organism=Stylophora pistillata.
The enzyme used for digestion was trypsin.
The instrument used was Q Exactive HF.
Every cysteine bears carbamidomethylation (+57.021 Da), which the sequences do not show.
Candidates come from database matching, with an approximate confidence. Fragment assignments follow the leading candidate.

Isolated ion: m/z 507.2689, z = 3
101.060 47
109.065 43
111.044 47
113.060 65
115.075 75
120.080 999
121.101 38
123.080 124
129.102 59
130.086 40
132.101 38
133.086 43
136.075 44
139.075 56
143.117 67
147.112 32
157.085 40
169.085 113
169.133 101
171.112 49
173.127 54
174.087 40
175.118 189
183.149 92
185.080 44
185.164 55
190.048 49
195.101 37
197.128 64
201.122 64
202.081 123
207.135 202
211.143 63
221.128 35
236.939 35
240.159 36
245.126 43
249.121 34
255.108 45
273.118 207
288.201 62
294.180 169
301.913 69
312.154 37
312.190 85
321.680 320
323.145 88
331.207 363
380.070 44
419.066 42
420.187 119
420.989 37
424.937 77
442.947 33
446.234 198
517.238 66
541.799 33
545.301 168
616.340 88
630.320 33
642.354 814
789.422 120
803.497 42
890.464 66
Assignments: immonium F = 120.080, y5 = 642.354, y2 = 331.207, y5²⁺ = 321.680, b3 = 273.118, y3 = 446.234, y1 = 175.118, int PLT-H2O = 294.180, y4 = 545.301, b2 = 202.081, y6 = 789.422, b4 = 420.187, int PV-CO = 169.133, int PL-CO = 183.149, int PLT = 312.190, y7 = 890.464, b5 = 517.238, int PV = 197.128, int PL = 211.143, b3-H2O = 255.108, a3 = 245.126, a2 = 174.087, int PVD = 312.154, int TF-CO = 221.128, int TF = 249.121, y9-H2O²⁺ = 541.799, b6 = 630.320
Possible peptides:
1. NSAFPLTFPVDK(fo)R (90%)
Mods: formylation on K12
Molecular formula: C70H106N18O20
Precursor mass error: +1.2 ppm
Cleavages seen: 11 of 12
Protein match: Transmembrane protease serine 9 (TMPRSS9, A0A2B4SA38)
Protein's organism: Stylophora pistillata
Measured neutral mass: 1518.785 Da